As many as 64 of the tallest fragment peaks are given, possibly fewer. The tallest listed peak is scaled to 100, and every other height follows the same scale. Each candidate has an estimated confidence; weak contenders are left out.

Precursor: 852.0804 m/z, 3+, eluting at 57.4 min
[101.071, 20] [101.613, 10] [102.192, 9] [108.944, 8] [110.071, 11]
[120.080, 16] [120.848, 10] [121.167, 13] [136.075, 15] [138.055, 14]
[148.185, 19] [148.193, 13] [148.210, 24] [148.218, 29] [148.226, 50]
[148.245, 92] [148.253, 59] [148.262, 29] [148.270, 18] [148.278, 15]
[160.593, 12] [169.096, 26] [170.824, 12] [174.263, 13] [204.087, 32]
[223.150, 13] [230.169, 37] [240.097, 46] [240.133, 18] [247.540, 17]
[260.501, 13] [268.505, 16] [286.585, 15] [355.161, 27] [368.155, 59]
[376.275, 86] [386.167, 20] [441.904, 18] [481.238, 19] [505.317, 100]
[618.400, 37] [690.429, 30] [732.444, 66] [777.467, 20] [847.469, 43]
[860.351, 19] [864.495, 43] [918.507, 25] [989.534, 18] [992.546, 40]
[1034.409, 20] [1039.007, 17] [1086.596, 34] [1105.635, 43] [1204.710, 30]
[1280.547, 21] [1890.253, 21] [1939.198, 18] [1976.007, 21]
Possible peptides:
1. YDSNVSGHSSFVTSPAADNIEK(tmt) (0.99)
PTMs: a TMT 6/10/11-plex tag on K22 | Formula: C107[13C]4H169N28[15N]O40 | Theoretical neutral mass: 2553.2186 Da | Error: +0.3 ppm | Explained intensity: 35% | Source protein: OCIA domain-containing protein 1 (OCIAD1, A0ABI7W5U7) | Location: 190-211 | Species: Felis catus | Order not shown by the fragments: Y1-H8, F11-V12, T13-S14, P15-A16
Peaks accounted for: [(376.275, "y1"), (505.317, "y2"), (618.400, "y3"), (732.444, "y4"), (847.469, "y5"), (918.507, "y6"), (1086.596, "y8"), (860.351, "b8"), (1034.409, "b10"), (1280.547, "b12"), (240.133, "internal-PAA"), (355.161, "internal-PAAD"), (110.071, "Imm-H"), (120.080, "Imm-F"), (136.075, "Imm-Y"), (230.169, "whole tag")]

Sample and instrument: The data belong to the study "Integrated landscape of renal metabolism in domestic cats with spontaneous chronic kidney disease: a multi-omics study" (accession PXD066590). The biological material was derived from Felis catus. Sample details: material: kidney cortex. Peptides were produced with trypsin as the protease. Measurements were performed with Orbitrap Fusion Lumos as the instrument.